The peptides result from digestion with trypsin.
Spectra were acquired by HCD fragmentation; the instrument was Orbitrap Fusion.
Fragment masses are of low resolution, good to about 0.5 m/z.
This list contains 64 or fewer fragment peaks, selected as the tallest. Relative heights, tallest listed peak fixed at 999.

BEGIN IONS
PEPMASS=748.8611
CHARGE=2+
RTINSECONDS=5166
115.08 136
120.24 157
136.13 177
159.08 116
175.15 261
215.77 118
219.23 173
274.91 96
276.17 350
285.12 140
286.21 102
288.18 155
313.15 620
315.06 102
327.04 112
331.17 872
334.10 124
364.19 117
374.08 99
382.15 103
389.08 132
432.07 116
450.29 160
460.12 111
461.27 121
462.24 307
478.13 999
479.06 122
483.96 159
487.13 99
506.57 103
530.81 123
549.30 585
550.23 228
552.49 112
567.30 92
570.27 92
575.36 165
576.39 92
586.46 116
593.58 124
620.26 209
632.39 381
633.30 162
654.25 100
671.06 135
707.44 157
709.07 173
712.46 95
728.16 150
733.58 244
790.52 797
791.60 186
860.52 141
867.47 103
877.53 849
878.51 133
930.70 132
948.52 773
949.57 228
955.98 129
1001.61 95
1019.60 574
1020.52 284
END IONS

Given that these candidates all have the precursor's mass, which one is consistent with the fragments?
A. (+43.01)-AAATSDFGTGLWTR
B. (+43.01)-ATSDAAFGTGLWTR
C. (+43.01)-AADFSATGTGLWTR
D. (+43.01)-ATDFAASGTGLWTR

It's D: (+43.01)-ATDFAASGTGLWTR. The b and y ions that match come to 10 for A, 10 for B, 9 for C and 17 for D.

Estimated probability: 0.90
Ion assignments:
115.08 → b1+
120.24 → F immonium
159.08 → W immonium
175.15 → y1+
276.17 → y2+
313.15 → b3-H2O+
331.17 → b3+
450.29 → a4+
460.12 → b4-H2O+
462.24 → y3+
478.13 → b4+
479.06 → b4+ 13C
549.30 → b5+
550.23 → b5+ 13C
575.36 → y4+
620.26 → b6+
632.39 → y5+
633.30 → y5+ 13C
707.44 → b7+
733.58 → y6+
790.52 → y7+
791.60 → y7+ 13C
877.53 → y8+
878.51 → y8+ 13C
948.52 → y9+
949.57 → y9+ 13C
1019.60 → y10+
1020.52 → y10+ 13C